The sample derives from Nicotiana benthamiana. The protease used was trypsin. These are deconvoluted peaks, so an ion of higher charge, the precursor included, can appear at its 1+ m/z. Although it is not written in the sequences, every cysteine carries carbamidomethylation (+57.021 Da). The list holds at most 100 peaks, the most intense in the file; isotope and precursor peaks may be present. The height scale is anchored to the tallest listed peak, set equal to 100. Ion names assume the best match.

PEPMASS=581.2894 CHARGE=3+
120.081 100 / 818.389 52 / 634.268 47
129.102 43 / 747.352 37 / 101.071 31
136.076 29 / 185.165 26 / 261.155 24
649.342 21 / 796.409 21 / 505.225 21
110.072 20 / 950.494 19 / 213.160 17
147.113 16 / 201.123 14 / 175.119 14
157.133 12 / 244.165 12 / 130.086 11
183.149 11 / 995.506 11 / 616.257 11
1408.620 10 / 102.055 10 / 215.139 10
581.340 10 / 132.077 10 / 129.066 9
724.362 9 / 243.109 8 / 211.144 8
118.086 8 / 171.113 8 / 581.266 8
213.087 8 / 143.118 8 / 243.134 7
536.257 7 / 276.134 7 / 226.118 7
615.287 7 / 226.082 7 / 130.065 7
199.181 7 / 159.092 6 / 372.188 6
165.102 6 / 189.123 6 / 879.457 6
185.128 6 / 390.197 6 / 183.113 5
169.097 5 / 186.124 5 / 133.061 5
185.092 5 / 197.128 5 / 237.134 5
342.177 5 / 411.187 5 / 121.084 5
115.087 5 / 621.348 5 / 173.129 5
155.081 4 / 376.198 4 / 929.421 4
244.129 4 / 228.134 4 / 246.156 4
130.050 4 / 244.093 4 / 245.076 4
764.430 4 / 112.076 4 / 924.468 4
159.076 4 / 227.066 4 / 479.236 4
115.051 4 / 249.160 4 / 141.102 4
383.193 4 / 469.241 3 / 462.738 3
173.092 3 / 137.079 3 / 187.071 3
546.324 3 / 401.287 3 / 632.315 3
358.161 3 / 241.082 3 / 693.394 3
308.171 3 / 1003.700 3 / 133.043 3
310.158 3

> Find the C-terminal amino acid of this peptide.
Lysine, i.e. K.

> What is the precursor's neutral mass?
Take the m/z, subtract 1.00728, multiply what remains by 3, and you get 1740.846 Da.

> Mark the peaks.
101.07: imm Q | 102.06: imm E | 110.07: imm H | 120.08: imm F | 121.08: imm F M+1 | 129.10: y1-H2O | 130.09: y1-NH3 | 143.12: internal GL-CO | 147.11: y1 | 157.13: internal AL-CO | 171.11: internal GL | 185.13: internal AL | 215.14: internal LE-CO | 226.08: b2-NH3 | 227.07: internal ED-H2O | 228.13: internal QV | 237.13: internal VH | 243.11: b2 | 243.13: internal LE | 244.09: internal EN | 244.13: y2-NH3 | 245.08: internal ED | 261.16: y2 | 276.13: internal FQ | 308.17: internal HGL | 342.18: b3 | 358.16: internal LED | 372.19: y3-H2O | 390.20: y3 | 462.74: b8^2+ | 479.24: b4 | 505.23: y4 | 536.26: b5 | 616.26: y5-H2O | 621.35: a6 | 632.32: y11^2+ | 634.27: y5 | 649.34: b6 | 747.35: y6 | 796.41: b7 | 818.39: y7 | 924.47: b8 | 929.42: y8-NH3 | 995.51: b9

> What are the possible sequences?
#1 NQVHGLFQALEDENK: secure

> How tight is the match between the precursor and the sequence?
Using the theoretical m/z of 581.2883, one obtains an error of +1.9 ppm.

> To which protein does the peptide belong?
Methyltransferase-like protein 13 (LOC104211421, A0A1U7V1C0, Nicotiana sylvestris), residues 249 to 263; it is shared, with other genes numbering 1.

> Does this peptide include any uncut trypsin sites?
No missed sites.

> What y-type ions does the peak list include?
y1, y2, y3, y4, y5, y6, y7 and y11.